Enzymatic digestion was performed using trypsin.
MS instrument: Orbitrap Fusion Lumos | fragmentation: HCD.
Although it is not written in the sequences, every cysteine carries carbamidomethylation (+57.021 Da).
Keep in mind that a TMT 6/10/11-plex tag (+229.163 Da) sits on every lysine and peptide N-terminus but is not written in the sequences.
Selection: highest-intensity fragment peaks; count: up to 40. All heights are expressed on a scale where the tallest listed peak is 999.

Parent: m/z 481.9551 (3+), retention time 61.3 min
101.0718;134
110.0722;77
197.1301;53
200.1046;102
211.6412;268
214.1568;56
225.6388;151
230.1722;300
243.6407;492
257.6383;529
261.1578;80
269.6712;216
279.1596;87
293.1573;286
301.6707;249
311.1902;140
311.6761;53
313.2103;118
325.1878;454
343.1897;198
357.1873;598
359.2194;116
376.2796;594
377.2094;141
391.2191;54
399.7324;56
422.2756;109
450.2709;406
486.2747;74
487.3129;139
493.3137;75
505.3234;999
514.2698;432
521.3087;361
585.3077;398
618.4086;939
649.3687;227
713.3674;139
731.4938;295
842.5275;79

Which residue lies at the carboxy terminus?
Lysine, symbol K.

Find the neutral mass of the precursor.
Computed: 1442.843 Da. Method: (m/z − 1.00728) × 3.

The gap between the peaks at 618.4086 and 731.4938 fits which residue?
They sit 113.0852 apart, and that matches leucine or isoleucine (L/I) (residue mass 113.0841).

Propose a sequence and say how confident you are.
M(+15.99)HAQILEK, 99%

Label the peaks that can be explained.
immonium Q at 101.0718, immonium H at 110.0722, int. AQ at 200.1046, cleaved tag at 230.1722, b2++ at 257.6383, b3++ at 293.1573, b4++ at 357.1873, y1+ at 376.2796, b1+ at 377.2094, b2-CH4SO+ at 450.2709, a2+ at 486.2747, y2-H2O+ at 487.3129, y2+ at 505.3234, b2+ at 514.2698, b3-CH4SO+ at 521.3087, b3+ at 585.3077, y3+ at 618.4086, b4-CH4SO+ at 649.3687, b4+ at 713.3674, y4+ at 731.4938, y5-NH3+ at 842.5275